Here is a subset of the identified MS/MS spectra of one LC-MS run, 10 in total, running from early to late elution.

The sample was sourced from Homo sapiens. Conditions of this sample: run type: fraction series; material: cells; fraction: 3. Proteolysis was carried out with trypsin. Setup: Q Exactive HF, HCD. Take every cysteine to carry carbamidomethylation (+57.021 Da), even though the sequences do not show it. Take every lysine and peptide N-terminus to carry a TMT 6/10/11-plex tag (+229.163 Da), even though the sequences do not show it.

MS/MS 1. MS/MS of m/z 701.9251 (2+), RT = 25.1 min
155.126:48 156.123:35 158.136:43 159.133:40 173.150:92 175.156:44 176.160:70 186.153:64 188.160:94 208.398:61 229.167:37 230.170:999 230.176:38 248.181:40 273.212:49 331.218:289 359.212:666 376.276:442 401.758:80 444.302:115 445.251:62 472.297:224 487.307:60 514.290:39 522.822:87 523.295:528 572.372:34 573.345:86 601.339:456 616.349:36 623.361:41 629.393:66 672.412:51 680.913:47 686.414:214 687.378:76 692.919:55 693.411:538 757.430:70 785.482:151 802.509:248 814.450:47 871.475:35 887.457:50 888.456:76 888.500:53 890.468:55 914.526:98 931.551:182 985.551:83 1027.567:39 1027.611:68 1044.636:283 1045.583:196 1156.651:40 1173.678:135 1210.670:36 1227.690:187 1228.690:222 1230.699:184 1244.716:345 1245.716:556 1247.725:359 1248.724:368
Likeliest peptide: EIEVGGGRK
Match probability: 99%
Identified fragments: 376.276 (y1), 802.509 (y6), 401.758 (y6++), 931.551 (y7), 1044.636 (y8), 522.822 (y8++), 359.212 (b1), 472.297 (b2), 601.339 (b3), 757.430 (b5), 814.450 (b6), 871.475 (b7), 1027.567 (b8), 514.290 (b8++), 572.372 (y3-NH3), 629.393 (y4-NH3), 686.414 (y5-NH3), 785.482 (y6-NH3), 914.526 (y7-NH3), 1027.611 (y8-NH3), 331.218 (a1), 444.302 (a2), 573.345 (a3), 692.919 (p-H2O++), 693.411 (p-NH3++), 230.170 (intact tag)

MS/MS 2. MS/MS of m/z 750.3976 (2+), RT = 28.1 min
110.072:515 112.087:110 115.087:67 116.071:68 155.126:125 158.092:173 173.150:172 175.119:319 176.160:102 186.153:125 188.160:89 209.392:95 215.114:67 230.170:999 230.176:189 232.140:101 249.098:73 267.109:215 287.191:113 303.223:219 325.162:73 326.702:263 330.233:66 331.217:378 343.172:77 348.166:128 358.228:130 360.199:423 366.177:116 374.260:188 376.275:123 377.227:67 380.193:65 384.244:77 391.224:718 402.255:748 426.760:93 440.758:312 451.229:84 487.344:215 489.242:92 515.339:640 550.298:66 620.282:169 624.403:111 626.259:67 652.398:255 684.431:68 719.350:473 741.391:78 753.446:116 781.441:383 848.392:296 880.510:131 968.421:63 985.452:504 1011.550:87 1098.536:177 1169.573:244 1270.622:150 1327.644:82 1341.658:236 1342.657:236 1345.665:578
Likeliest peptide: TAIHEVMEQGR
Match probability: 99%
Identified fragments: 175.119 (y1), 232.140 (y2), 360.199 (y3), 489.242 (y4), 620.282 (y5), 719.350 (y6), 848.392 (y7), 985.452 (y8), 1098.536 (y9), 1169.573 (y10), 331.217 (b1), 402.255 (b2), 515.339 (b3), 652.398 (b4), 781.441 (b5), 391.224 (b5++), 880.510 (b6), 440.758 (b6++), 1011.550 (b7), 158.092 (y1-NH3), 215.114 (y2-NH3), 343.172 (y3-NH3), 968.421 (y8-NH3), 384.244 (b2-H2O), 303.223 (a1), 374.260 (a2), 487.344 (a3), 624.403 (a4), 753.446 (a5), 741.391 (p-H2O++), 249.098 (int. HE-H2O), 267.109 (int. HE), 348.166 (int. HEV-H2O), 366.177 (int. HEV), 380.193 (int. IHE), 451.229 (int. AIHE), 110.072 (H immonium), 112.087 (R-NH3 immonium), 230.170 (intact tag)

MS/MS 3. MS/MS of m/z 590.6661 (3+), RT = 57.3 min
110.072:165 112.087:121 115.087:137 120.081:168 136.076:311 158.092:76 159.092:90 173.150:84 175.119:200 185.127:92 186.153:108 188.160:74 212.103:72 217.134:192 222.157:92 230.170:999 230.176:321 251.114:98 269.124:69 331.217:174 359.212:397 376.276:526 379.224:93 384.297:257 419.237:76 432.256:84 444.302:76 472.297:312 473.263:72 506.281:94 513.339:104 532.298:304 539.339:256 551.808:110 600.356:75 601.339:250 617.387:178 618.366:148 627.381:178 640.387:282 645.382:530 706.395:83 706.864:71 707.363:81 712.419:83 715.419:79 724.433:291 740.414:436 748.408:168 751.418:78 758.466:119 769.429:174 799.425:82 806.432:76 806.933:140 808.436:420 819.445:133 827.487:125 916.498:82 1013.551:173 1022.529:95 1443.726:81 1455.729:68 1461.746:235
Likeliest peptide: EIERPFETYK
Match probability: 99%
Identified fragments: 376.276 (y1), 539.339 (y2), 640.387 (y3), 769.429 (y4), 916.498 (y5), 1013.551 (y6), 706.395 (y9++), 359.212 (b1), 472.297 (b2), 601.339 (b3), 379.224 (b4++), 751.418 (y4-H2O), 740.414 (b4-NH3), 419.237 (b5-NH3++), 331.217 (a1), 444.302 (a2), 112.087 (R-NH3 immonium), 120.081 (F immonium), 136.076 (Y immonium), 230.170 (intact tag)

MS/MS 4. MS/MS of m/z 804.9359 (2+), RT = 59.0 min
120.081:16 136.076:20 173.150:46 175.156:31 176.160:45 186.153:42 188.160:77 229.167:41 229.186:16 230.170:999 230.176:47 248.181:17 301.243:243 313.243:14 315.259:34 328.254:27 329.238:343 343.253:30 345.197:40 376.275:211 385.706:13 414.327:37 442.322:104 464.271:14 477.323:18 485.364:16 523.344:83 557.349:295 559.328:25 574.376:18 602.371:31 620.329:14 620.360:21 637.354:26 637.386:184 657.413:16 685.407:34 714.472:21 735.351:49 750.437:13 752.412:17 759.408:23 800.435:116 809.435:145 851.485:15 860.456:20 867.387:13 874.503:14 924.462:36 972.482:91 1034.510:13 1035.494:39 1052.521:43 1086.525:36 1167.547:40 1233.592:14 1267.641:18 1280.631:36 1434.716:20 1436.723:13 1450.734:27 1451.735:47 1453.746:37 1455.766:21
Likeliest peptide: VIDQDGDNFK
Match probability: 99%
Identified fragments: 376.275 (y1), 523.344 (y2), 637.386 (y3), 752.412 (y4), 809.435 (y5), 924.462 (y6), 1052.521 (y7), 1167.547 (y8), 1280.631 (y9), 329.238 (b1), 442.322 (b2), 557.349 (b3), 685.407 (b4), 800.435 (b5), 972.482 (b7), 1086.525 (b8), 1233.592 (b9), 620.360 (y3-NH3), 1034.510 (y7-H2O), 1035.494 (y7-NH3), 301.243 (a1), 414.327 (a2), 657.413 (a4), 120.081 (F immonium), 230.170 (intact tag)
Probably mixed in: ISEAETLCTK, 2+, precursor 805.45. Ions: 477.323 (y2), 559.328 (b3), 637.354 (y3), 750.437 (y4), 759.408 (b5), 851.485 (y5), 860.456 (b6), 1267.641 (y9)

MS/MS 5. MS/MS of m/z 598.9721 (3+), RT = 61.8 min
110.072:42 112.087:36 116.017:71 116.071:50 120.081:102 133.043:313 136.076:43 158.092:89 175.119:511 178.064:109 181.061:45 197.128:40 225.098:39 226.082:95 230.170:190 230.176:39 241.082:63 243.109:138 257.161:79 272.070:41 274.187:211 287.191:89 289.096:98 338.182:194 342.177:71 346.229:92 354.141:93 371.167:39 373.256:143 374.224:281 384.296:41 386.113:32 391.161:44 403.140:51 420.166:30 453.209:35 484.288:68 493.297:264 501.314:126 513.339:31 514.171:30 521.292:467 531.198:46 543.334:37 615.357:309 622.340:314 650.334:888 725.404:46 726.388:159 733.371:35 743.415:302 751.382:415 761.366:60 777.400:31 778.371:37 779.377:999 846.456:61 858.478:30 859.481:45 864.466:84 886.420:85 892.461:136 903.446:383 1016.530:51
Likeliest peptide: GSFEELCQNQVVR
Match probability: 99%
Identified fragments: 175.119 (y1), 274.187 (y2), 373.256 (y3), 501.314 (y4), 615.357 (y5), 743.415 (y6), 903.446 (y7), 1016.530 (y8), 287.191 (b1), 374.224 (b2), 521.292 (b3), 650.334 (b4), 779.377 (b5), 892.461 (b6), 158.092 (y1-NH3), 257.161 (y2-NH3), 484.288 (y4-NH3), 726.388 (y6-NH3), 886.420 (y7-NH3), 761.366 (b5-H2O), 346.229 (a2), 493.297 (a3), 622.340 (a4), 751.382 (a5), 864.466 (a6), 243.109 (int. QN), 289.096 (int. CQ), 342.177 (int. NQV), 371.167 (int. QNQ), 403.140 (int. CQN), 531.198 (int. CQNQ), 112.087 (R-NH3 immonium), 120.081 (F immonium), 133.043 (C(cam) immonium), 230.170 (intact tag)

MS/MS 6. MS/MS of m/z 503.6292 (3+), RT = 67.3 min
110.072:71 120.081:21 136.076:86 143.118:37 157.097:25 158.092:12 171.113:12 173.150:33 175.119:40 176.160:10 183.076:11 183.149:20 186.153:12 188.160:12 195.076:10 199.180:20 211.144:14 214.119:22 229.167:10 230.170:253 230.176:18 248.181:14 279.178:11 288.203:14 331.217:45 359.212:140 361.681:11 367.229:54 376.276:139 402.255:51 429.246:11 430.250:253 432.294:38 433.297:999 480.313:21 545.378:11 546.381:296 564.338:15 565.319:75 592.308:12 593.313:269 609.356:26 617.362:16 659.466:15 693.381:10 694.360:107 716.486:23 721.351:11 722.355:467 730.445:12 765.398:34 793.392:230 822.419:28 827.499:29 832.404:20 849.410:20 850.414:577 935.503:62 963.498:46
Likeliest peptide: EAYEAGLIGK
Match probability: 99%
Identified fragments: 376.276 (y1), 433.297 (y2), 546.381 (y3), 659.466 (y4), 716.486 (y5), 359.212 (b1), 430.250 (b2), 593.313 (b3), 722.355 (b4), 793.392 (b5), 850.414 (b6), 963.498 (b7), 832.404 (b6-H2O), 331.217 (a1), 402.255 (a2), 565.319 (a3), 694.360 (a4), 765.398 (a5), 822.419 (a6), 935.503 (a7), 143.118 (int. GL-CO), 171.113 (int. GL), 136.076 (Y immonium), 230.170 (intact tag)
Probably mixed in: HLEINPDHPIVETLR, 4+, precursor 503.78. Ions: 175.119 (y1), 288.203 (y2), 480.313 (b2), 609.356 (b3), 617.362 (y5), 730.445 (y6), 827.499 (y7)

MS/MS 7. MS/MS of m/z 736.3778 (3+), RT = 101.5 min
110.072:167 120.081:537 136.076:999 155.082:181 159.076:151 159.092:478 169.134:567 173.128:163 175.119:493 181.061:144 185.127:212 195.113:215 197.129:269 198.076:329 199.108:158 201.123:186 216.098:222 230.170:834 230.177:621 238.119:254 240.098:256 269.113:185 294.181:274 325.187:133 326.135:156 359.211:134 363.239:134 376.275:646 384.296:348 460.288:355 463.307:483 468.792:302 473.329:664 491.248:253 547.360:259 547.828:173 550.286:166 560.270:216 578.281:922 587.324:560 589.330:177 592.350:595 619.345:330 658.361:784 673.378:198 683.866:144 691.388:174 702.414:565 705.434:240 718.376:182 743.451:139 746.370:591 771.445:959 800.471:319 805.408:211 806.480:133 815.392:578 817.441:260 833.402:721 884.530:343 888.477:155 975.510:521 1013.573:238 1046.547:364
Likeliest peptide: TCSPASLSQASADLEATLR
Match probability: 99%
Identified fragments: 175.119 (y1), 460.288 (y4), 589.330 (y5), 702.414 (y6), 817.441 (y7), 888.477 (y8), 975.510 (y9), 1046.547 (y10), 491.248 (b2), 578.281 (b3), 746.370 (b5), 833.402 (b6), 560.270 (b3-H2O), 815.392 (b6-H2O), 550.286 (a3), 718.376 (a5), 805.408 (a6), 230.170 (intact tag)

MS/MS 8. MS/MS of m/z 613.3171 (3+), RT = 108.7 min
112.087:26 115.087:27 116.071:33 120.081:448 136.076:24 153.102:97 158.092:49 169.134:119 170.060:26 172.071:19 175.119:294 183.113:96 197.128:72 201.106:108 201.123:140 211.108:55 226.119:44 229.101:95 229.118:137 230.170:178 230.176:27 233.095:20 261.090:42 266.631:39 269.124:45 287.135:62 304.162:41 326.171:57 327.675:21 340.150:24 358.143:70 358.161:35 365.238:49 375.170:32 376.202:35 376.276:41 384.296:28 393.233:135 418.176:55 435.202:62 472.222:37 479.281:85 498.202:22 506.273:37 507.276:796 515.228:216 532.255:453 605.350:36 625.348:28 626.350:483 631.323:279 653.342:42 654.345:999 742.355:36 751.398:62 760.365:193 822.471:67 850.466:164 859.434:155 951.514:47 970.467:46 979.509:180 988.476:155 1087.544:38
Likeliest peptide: YNFPVEVEVPMER
Match probability: 99%
Identified fragments: 175.119 (y1), 304.162 (y2), 435.202 (y3), 532.255 (y4), 266.631 (y4++), 631.323 (y5), 760.365 (y6), 859.434 (y7), 988.476 (y8), 1087.544 (y9), 393.233 (b1), 507.276 (b2), 654.345 (b3), 751.398 (b4), 850.466 (b5), 979.509 (b6), 158.092 (y1-NH3), 287.135 (y2-NH3), 418.176 (y3-NH3), 515.228 (y4-NH3), 742.355 (y6-H2O), 970.467 (y8-H2O), 365.238 (a1), 479.281 (a2), 626.350 (a3), 822.471 (a5), 951.514 (a6), 169.134 (int. PV-CO), 197.128 (int. PV), 201.106 (int. PM-CO), 201.123 (int. VE-CO), 211.108 (int. VE-H2O), 229.101 (int. PM), 229.118 (int. VE), 233.095 (int. ME-CO), 261.090 (int. ME), 326.171 (int. PVE), 340.150 (int. EVE-H2O), 358.143 (int. PME), 358.161 (int. EVE), 112.087 (R-NH3 immonium), 120.081 (F immonium), 136.076 (Y immonium), 230.170 (intact tag)

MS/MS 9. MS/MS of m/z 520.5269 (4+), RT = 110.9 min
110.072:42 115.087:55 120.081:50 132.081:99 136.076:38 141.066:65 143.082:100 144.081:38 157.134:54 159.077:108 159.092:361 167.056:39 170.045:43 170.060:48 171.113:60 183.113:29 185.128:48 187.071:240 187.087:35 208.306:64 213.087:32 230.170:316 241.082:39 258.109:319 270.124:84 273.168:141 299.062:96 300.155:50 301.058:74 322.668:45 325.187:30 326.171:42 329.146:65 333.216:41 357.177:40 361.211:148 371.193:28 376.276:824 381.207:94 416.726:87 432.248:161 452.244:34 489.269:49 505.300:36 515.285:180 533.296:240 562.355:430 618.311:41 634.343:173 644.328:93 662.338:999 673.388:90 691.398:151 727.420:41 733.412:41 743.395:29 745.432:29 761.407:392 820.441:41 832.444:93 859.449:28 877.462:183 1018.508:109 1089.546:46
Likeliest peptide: MATEVAADALGEEWK
Match probability: 99%
Identified fragments: 376.276 (y1), 562.355 (y2), 691.398 (y3), 820.441 (y4), 877.462 (y5), 361.211 (b1), 432.248 (b2), 533.296 (b3), 662.338 (b4), 761.407 (b5), 832.444 (b6), 1018.508 (b8), 1089.546 (b9), 273.168 (y2-NH3++), 673.388 (y3-H2O), 859.449 (y5-H2O), 515.285 (b3-H2O), 644.328 (b4-H2O), 743.395 (b5-H2O), 333.216 (a1), 505.300 (a3), 634.343 (a4), 733.412 (a5), 115.087 (int. AA-CO), 143.082 (int. AA), 157.134 (int. AL-CO), 159.077 (int. AD-CO), 171.113 (int. VA), 185.128 (int. AL), 187.071 (int. AD), 258.109 (int. AAD), 300.155 (int. EVA), 329.146 (int. AADA), 357.177 (int. VAAD), 371.193 (int. EVAA), 159.092 (W immonium), 230.170 (intact tag)

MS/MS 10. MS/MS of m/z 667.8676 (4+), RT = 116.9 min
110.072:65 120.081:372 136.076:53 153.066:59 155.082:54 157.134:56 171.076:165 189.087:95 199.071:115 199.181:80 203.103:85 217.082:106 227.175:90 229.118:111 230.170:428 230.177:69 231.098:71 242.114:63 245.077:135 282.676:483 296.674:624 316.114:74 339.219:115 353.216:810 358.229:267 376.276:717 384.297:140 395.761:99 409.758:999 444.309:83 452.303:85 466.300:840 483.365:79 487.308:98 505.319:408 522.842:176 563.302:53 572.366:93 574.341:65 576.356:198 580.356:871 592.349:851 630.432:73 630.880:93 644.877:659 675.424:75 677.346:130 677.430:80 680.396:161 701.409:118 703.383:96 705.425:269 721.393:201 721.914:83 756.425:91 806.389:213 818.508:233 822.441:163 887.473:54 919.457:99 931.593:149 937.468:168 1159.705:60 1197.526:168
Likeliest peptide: QPHILLLDEATSALDTESEK
Match probability: 99%
Identified fragments: 376.276 (y1), 505.319 (y2), 721.393 (y4), 822.441 (y5), 937.468 (y6), 358.229 (b1), 296.674 (b3++), 705.425 (b4), 353.216 (b4++), 818.508 (b5), 409.758 (b5++), 931.593 (b6), 466.300 (b6++), 522.842 (b7++), 1159.705 (b8), 580.356 (b8++), 644.877 (b9++), 680.396 (b10++), 487.308 (y2-H2O), 574.341 (y3-H2O), 703.383 (y4-H2O), 919.457 (y6-H2O), 721.914 (b11-H2O++), 677.430 (a4), 171.076 (int. TS-H2O), 189.087 (int. TS), 199.071 (int. DT-H2O), 199.181 (int. IL-CO), 203.103 (int. TE-CO), 217.082 (int. DT), 227.175 (int. IL), 229.118 (int. LD), 231.098 (int. TE), 245.077 (int. DE), 316.114 (int. DEA), 110.072 (H immonium), 230.170 (intact tag)
Probably mixed in: FNADEFEDMVAEK, 3+, precursor 668.33. Ions: 576.356 (y3), 675.424 (y4), 677.346 (b4), 806.389 (b5), 1197.526 (b8)